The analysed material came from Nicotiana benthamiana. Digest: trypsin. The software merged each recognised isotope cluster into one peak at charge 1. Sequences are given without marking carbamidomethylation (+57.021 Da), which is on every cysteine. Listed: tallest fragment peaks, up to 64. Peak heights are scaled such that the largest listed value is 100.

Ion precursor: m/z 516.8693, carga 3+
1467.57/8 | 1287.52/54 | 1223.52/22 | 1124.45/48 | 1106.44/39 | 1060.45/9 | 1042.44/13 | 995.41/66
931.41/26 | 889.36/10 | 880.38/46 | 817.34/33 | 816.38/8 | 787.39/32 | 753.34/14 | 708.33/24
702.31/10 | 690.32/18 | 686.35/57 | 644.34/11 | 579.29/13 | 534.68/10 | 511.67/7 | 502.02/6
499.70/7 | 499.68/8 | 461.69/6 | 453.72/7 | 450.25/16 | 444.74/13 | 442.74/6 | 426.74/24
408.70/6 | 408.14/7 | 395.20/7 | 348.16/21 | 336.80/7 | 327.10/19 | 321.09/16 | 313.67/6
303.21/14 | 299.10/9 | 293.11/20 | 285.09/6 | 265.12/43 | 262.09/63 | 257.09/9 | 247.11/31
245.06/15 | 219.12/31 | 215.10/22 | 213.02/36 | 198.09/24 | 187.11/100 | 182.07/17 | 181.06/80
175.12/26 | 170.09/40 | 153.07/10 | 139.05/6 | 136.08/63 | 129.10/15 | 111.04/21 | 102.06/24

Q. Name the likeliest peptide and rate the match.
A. NM[Oxidation]YEDGDEEM[Oxidation]KR
Confidence in the match: very high
Alternatives: none close

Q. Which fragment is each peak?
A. 102.06 imm E | 136.08 imm Y | 175.12 y(1)+ | 198.09 b(2)-CH4SO+ | 245.06 b(2)-NH3+ | 262.09 b(2)+ | 303.21 y(2)+ | 408.14 int(YED) | 450.25 y(3)+ | 579.29 y(4)+ | 644.34 y(5)-CH4SO+ | 690.32 y(5)-H2O+ | 708.33 y(5)+ | 816.38 y(7)-CH4SO+ | 880.38 y(7)+ | 931.41 y(8)-CH4SO+ | 995.41 y(8)+ | 1060.45 y(9)-CH4SO+ | 1106.44 y(9)-H2O+ | 1124.45 y(9)+ | 1223.52 y(10)-CH4SO+ | 1287.52 y(10)+

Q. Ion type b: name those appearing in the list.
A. b2.

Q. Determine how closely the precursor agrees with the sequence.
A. Since the calculated m/z is 516.8696, the error works out to -0.5 ppm.